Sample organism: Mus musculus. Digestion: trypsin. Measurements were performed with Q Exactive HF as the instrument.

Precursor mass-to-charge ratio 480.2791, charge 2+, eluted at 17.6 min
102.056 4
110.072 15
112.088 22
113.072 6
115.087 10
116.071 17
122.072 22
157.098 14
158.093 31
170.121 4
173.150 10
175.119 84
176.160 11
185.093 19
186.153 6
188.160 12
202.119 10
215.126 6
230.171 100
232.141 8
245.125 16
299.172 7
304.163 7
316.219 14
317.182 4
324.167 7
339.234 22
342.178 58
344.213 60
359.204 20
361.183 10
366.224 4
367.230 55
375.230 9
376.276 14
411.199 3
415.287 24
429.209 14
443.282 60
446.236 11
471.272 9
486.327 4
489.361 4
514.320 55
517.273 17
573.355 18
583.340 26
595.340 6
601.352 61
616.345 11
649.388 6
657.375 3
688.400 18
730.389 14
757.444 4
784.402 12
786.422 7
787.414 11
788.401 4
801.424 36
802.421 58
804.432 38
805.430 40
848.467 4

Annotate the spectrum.
m/z 112.088: immonium R-NH3
m/z 157.098: internal SP-CO
m/z 158.093: y1-NH3
m/z 175.119: y1
m/z 185.093: internal SP
m/z 230.171: whole tag
m/z 245.125: y2-NH3
m/z 316.219: a1
m/z 342.178: y3-NH3
m/z 344.213: b1
m/z 359.204: y3
m/z 415.287: a2
m/z 429.209: y4-NH3
m/z 443.282: b2
m/z 446.236: y4
m/z 471.272: precursor-H2O(2+)
m/z 486.327: a3
m/z 514.320: b3
m/z 517.273: y5
m/z 573.355: a4
m/z 583.340: b4-H2O
m/z 601.352: b4
m/z 616.345: y6

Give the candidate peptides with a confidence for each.
[TMT6plex]-NVASPSR (0.99)

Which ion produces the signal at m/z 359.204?
That's y3 at m/z 359.204, in other words the last 3 residues (PSR), charge 1+.